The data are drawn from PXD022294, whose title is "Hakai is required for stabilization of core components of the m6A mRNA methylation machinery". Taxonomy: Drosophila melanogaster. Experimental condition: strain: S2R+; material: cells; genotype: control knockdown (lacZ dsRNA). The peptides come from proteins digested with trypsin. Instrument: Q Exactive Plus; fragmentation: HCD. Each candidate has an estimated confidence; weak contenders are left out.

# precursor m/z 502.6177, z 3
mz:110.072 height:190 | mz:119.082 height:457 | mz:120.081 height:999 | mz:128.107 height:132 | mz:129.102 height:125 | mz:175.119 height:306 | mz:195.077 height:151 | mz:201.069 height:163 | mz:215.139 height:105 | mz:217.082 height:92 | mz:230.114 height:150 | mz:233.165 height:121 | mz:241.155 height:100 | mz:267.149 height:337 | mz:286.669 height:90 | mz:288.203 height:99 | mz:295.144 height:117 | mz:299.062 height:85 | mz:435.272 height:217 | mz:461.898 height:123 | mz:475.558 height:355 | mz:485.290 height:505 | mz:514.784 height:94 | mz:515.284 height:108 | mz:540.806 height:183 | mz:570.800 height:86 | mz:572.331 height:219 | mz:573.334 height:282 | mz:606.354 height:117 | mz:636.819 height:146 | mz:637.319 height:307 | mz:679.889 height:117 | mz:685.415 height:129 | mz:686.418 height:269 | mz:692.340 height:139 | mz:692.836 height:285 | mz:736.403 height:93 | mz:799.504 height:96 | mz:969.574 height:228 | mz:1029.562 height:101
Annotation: {"120.081": "immonium F", "175.119": "y1", "267.149": "a2", "295.144": "b2", "485.290": "y8^2", "540.806": "y9-18^2", "606.354": "y10^2", "679.889": "y11^2", "969.574": "y8"}
Proposed peptide: FFIEPEKLVLDR
Estimated probability: 0.90
Other contenders: nothing close
Molecular formula: C72H112N16O19 | Calculated mass: 1504.8290 Da | Mass error: +1.5 ppm | Intensity explained: 36% | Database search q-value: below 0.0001 | From protein: Tyrosine-protein kinase Shark (Shark, Q24145) | Protein positions: 655-666